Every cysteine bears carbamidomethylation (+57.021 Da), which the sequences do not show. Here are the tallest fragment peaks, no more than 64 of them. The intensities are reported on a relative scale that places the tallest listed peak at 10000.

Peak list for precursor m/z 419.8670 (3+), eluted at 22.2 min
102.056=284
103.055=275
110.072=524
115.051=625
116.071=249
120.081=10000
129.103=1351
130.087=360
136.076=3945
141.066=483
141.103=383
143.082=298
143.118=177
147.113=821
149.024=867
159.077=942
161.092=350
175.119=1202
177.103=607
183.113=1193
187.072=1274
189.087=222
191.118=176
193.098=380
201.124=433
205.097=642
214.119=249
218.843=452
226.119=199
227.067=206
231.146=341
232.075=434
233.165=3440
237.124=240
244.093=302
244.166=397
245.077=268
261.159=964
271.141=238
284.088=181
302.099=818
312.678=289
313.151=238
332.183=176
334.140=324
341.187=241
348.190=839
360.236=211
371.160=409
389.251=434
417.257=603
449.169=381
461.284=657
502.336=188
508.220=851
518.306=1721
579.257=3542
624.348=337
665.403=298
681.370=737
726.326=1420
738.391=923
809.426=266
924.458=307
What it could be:
1. FGEDAGYTK[+114.0429]R	99%
PTMs: a diglycine remnant of ubiquitin on K9; Error: +0.5 ppm; Share of listed intensity explained: 50%; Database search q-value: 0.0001; From protein: Ubiquitin thioesterase OTU1 (YOD1, Q5VVQ6); Taxon: Homo sapiens; Neutral mass: 1256.579 Da; Order not fixed by the main ion series: F1-G2
Matched peaks:
  102.06 imm. E
  120.08 imm. F
  136.08 imm. Y
  159.08 internal GE-CO
  175.12 y1
  177.10 a2
  187.07 internal GE
  205.10 b2
  227.07 internal ED-H2O
  244.09 internal DAG
  245.08 internal ED
  284.09 internal GED-H2O
  302.10 internal GED
  332.18 y4-H2O 2+
  334.14 b3
  341.19 y4 2+
  417.26 y2
  449.17 b4
  518.31 y3
  681.37 y4
  738.39 y5
  809.43 y6
  924.46 y7

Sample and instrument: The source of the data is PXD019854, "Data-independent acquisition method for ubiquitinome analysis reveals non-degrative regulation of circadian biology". The sample was obtained from Homo sapiens. Recorded for this sample: strain: U2OS; material: cells; treatment: MG132 (proteasome inhibitor); dose: 10 µM; time: 4 h; medium: DMEM with 10% fetal bovine serum; extract: diGly (K-ε-GG) antibody enrichment; fraction: pool P1. The enzyme used for digestion was trypsin. Instrument used: Q Exactive. Fragmentation used: HCD.